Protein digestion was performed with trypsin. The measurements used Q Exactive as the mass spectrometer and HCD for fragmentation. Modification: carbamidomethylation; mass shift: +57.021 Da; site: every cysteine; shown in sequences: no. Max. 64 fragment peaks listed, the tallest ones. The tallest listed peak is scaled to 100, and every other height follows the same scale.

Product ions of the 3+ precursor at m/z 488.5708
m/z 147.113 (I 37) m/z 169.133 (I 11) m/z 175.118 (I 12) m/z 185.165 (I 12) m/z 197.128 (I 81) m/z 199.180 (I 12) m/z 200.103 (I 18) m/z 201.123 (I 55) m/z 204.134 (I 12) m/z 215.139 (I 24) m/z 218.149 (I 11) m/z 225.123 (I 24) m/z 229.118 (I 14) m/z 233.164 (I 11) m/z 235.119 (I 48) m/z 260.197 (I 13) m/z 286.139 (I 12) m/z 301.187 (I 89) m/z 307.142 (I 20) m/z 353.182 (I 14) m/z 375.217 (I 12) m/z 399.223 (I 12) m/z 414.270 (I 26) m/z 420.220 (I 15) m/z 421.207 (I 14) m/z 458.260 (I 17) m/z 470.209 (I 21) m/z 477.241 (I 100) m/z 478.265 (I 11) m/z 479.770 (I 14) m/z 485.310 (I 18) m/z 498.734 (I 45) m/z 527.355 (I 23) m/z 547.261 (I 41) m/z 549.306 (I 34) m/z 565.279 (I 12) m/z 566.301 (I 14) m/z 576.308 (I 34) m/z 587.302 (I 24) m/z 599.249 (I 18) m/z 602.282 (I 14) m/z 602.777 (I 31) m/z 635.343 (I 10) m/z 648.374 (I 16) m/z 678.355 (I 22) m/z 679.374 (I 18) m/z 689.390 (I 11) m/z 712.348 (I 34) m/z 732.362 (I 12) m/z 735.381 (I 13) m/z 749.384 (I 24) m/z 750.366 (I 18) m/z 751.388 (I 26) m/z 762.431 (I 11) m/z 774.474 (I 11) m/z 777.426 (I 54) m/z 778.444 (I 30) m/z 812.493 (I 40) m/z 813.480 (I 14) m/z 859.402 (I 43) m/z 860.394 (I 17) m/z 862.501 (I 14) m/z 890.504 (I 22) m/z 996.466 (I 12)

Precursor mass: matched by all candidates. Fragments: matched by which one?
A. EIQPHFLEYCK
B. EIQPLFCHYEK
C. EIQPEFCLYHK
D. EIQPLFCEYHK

A

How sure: 0.99
Explained peaks: 147.113 = y1, 215.139 = a2, 225.123 = b2-H2O, 307.142 = y2, 353.182 = b3-H2O, 470.209 = y3, 498.734 = y7^2, 547.261 = y8^2, 599.249 = y4, 602.282 = y9-H2O^2, 602.777 = y9-NH3^2, 859.402 = y6, 996.466 = y7
Probably mixed in: KSEIEYYAM(ox)LAK, 3+, precursor 487.91. Ions: 218.149 = y2, 458.260 = b4, 549.306 = y5, 587.302 = b5, 750.366 = b6